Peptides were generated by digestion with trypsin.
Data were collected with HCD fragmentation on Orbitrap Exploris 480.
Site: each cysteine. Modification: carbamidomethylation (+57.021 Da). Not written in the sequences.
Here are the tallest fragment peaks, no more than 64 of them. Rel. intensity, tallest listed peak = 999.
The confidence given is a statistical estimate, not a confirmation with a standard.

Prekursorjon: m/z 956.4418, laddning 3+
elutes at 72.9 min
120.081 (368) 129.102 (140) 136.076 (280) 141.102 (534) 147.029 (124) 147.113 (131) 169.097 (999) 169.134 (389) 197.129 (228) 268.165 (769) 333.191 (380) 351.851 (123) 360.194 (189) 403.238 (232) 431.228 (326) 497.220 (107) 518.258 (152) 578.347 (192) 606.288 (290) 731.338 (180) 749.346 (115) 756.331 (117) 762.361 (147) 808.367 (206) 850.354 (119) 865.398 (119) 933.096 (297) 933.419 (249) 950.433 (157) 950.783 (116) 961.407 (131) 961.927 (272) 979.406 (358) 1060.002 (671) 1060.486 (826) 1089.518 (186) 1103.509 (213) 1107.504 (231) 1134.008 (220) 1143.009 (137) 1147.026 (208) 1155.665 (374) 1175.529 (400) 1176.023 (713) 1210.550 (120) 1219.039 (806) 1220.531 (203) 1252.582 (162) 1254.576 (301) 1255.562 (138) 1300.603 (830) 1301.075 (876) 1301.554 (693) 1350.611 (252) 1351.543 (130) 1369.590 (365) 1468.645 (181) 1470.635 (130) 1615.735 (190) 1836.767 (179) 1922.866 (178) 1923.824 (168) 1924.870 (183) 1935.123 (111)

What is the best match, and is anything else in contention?
APVYSGSSPVSGYFVDFKEEDSGEWK (confidence 0.99)

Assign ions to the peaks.
F immonium: 120.081
y1-H2O: 129.102
Y immonium: 136.076
a2: 141.102
y1: 147.113
b2: 169.097
int. PV-CO: 169.134
int. PV: 197.129
b3: 268.165
y2: 333.191
int. PVY: 360.194
b4: 431.228
b5: 518.258
y5: 606.288
b8-H2O: 731.338
b8: 749.346
y13^2+: 808.367
y7: 850.354
p-H2O^3+: 950.433
p-NH3^3+: 950.783
y8-H2O: 961.407
y16^2+: 961.927
y8: 979.406
y18^2+: 1060.002
b12: 1089.518
y19^2+: 1103.509
y9: 1107.504
y20^2+: 1147.026
y21^2+: 1175.529
y21^2+ iso1: 1176.023
y22-NH3^2+: 1210.550
y22^2+: 1219.039
b13: 1252.582
y10: 1254.576
y11: 1369.590
y12: 1468.645
y13: 1615.735
y16: 1922.866

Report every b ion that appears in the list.
b2, b3, b4, b5, b8, b12 and b13.

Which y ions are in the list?
y1, y2, y5, y7, y8, y9, y10, y11, y12, y13, y16, y18, y19, y20, y21 and y22.